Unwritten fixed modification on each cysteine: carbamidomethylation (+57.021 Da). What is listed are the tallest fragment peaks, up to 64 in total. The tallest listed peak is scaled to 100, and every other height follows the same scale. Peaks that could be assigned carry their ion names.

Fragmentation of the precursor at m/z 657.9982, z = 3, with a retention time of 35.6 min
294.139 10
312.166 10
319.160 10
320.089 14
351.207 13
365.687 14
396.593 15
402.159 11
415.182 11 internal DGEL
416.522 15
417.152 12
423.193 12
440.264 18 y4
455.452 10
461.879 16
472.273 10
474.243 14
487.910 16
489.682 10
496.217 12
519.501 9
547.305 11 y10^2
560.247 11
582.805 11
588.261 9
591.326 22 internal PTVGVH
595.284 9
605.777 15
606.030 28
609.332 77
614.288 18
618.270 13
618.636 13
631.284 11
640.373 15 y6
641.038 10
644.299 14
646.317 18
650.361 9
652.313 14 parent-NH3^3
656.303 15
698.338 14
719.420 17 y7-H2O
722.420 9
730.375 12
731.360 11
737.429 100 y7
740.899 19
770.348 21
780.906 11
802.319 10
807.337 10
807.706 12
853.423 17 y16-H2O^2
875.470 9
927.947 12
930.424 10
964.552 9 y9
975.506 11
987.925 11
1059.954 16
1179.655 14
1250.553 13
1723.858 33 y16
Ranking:
- TFEDGELSENLPTVGVHK | 90%
Formula: C86H134N22O31
Calculated mass: 1970.9585 Da
Precursor mass error: +7.2 ppm
Intensity explained: 27%
Backbone bonds with an ion: 6 of 17
Order taken from the database: T1-F2, E3-S8, N10-L11, T13-V14, G15-K18

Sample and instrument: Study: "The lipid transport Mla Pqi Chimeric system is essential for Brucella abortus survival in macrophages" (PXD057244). The analysed material came from Brucella abortus. Recorded for this sample: material: cell lysate; extract: Strep-tag affinity pull-down of MpcA (MagStrep XT beads). Protease: trypsin. The instrument in this experiment was timsTOF Pro.